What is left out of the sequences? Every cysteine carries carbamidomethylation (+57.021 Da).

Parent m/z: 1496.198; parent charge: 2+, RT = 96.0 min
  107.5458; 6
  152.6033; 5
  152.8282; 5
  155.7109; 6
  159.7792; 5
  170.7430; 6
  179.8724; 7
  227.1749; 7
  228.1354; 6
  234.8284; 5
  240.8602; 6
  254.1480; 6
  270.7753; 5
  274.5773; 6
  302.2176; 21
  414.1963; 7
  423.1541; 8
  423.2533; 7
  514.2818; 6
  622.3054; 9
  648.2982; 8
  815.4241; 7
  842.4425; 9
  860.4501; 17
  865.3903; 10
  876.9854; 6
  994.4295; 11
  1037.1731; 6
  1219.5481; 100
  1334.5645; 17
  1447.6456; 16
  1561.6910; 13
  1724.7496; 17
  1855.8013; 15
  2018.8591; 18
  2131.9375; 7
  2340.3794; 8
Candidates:
1. LLVGAADGYLYMYNLDPQEGGECALMK - 90%
Mods: only the fixed ones
Chemical formula: C132H203N31O42S3
Monoisotopic mass: 2990.3864 Da
From protein: WD repeat domain phosphoinositide-interacting protein 2 (WIPI2, Q9Y4P8)
Taxon: Homo sapiens
Order not shown by the fragments: V3-Y9, P17-Q18, G20-E22, C23-K27
Peak annotations:
622.3054 → y(5)+
865.3903 → y(8)+
994.4295 → y(9)+
1219.5481 → y(11)+
1334.5645 → y(12)+
1447.6456 → y(13)+
1561.6910 → y(14)+
1724.7496 → y(15)+
1855.8013 → y(16)+
2018.8591 → y(17)+
2131.9375 → y(18)+
227.1749 → b(2)+
860.4501 → b(9)+
842.4425 → b(9)-H2O+
228.1354 → int(NL)

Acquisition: The sample is from Homo sapiens. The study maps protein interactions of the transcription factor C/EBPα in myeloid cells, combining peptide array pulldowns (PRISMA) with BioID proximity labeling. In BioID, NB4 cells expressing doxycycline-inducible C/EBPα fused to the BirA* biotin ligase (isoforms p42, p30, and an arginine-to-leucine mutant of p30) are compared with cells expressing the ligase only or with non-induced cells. Sample details: strain: NB4; material: cells; extract: neutravidin pulldown of biotinylated proteins; method: BioID, label-free DDA, Q Exactive HF-X. Peptides were generated by digestion with trypsin. Frag. method: HCD.